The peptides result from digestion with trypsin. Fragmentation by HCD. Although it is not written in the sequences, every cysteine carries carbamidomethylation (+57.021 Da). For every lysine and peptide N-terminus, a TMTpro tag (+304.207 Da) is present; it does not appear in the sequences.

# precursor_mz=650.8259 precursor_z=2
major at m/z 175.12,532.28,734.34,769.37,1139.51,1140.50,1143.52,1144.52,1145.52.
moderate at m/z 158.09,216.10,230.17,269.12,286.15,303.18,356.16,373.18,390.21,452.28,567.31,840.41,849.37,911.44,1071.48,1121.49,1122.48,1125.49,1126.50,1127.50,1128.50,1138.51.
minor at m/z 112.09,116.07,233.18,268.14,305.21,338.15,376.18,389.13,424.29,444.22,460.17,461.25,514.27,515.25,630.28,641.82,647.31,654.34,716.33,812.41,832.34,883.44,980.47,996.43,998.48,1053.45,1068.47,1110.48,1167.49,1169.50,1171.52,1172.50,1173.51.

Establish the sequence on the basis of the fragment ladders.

For precursor m/z 650.8259 and charge 2+: neutral mass 1299.637 Da.

The y ions, taken from the C-terminus, build up from water plus a proton (19.018):
y1 175.12: +156.10 = R
y2 303.18: +128.06 = Q
y3 390.21: +87.03 = S
y4 461.25: +71.04 = A
y5 532.28: +71.03 = A
y6 647.31: +115.03 = D
y7 734.34: +87.03 = S
y8 849.37: +115.03 = D
The whole peptide (MH+) lies 451.27 above the last y ion, matching F with the terminal +304.21

Reading from the N-terminal end, the b series starts at a proton (1.007):
b1 452.28: +451.27 = F with the terminal +304.21
b2 567.31: +115.03 = D
b3 654.34: +87.03 = S
b4 769.37: +115.03 = D
b5 840.41: +71.04 = A
b6 911.44: +71.03 = A
b7 998.48: +87.04 = S
Remainder from the last b ion to MH+ minus water: 284.15 = tentatively Q + R, order unknown

The peptide in the match is FDSDAASQR, at 1299.638 Da by calculation.

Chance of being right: 99%
Interpreted peaks:
- 175.12: y1+
- 303.18: y2+
- 390.21: y3+
- 461.25: y4+
- 532.28: y5+
- 647.31: y6+
- 734.34: y7+
- 849.37: y8+
- 452.28: b1+
- 567.31: b2+
- 654.34: b3+
- 769.37: b4+
- 840.41: b5+
- 911.44: b6+
- 998.48: b7+
- 158.09: y1-NH3+
- 286.15: y2-NH3+
- 373.18: y3-NH3+
- 444.22: y4-NH3+
- 514.27: y5-H2O+
- 515.25: y5-NH3+
- 630.28: y6-NH3+
- 716.33: y7-H2O+
- 832.34: y8-NH3+
- 980.47: b7-H2O+
- 424.29: a1+
- 812.41: a5+
- 883.44: a6+
- 641.82: p-H2O++
- 216.10: int. SQ
- 389.13: int. DSDA
- 112.09: immonium R-NH3
- 305.21: whole tag